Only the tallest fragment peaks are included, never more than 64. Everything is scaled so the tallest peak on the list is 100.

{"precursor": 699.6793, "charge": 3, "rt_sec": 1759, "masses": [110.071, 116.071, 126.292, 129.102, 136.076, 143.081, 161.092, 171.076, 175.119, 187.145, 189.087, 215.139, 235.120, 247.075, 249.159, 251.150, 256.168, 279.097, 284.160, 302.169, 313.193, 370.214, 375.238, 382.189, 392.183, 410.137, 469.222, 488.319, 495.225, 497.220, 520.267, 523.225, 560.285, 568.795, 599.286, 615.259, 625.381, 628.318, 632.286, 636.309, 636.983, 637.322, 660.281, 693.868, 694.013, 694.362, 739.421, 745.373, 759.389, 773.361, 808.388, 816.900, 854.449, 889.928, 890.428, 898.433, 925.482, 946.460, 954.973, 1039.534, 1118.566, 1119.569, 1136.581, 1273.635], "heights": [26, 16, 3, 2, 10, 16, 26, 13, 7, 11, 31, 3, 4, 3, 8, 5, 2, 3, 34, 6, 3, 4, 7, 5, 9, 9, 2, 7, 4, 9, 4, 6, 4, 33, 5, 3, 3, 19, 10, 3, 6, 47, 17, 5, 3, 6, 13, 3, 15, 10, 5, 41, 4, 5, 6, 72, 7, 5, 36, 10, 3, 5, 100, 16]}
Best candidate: STLYDMIHPNADNHLTVR
Confidence: firm
Modifications: none
Theoretical neutral mass: 2096.0109 Da
Mass error: +2.5 ppm
Bonds covered: 15 of 17
Source protein: Peroxidase (Celly_1157, F0RFN7)
Residues: 106-123
Organism: Cellulophaga lytica
Order taken from the database: S1-T2, T16-V17
Annotation:
175.119 → y1+
375.238 → y3+
488.319 → y4+
625.381 → y5+
313.193 → y5++
739.421 → y6+
370.214 → y6++
854.449 → y7+
925.482 → y8+
1039.534 → y9+
520.267 → y9++
1136.581 → y10+
568.795 → y10++
1273.635 → y11+
637.322 → y11++
693.868 → y12++
759.389 → y13++
816.900 → y14++
898.433 → y15++
599.286 → y15+++
954.973 → y16++
636.983 → y16+++
189.087 → b2+
302.169 → b3+
1118.566 → y10-H2O+
560.285 → y10-NH3++
628.318 → y11-H2O++
808.388 → y14-NH3++
946.460 → y16-NH3++
171.076 → b2-H2O+
284.160 → b3-H2O+
161.092 → a2+
187.145 → int(TL-CO)
215.139 → int(TL)
235.120 → int(HP)
247.075 → int(DM)
251.150 → int(IH)
279.097 → int(YD)
382.189 → int(MIH)
392.183 → int(LYD)
410.137 → int(YDM)
497.220 → int(DMIH)
523.225 → int(LYDM)
110.071 → imm. H
136.076 → imm. Y

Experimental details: The study covers Cellulophaga lytica and Pseudosulfitobacter pseudonitzschiae. Sample conditions: material: cells from agar colonies; medium: RMAR agar (1.2% agar). Protease used: trypsin. For these measurements the instrument was Orbitrap Exploris 480 and fragmentation was done by HCD.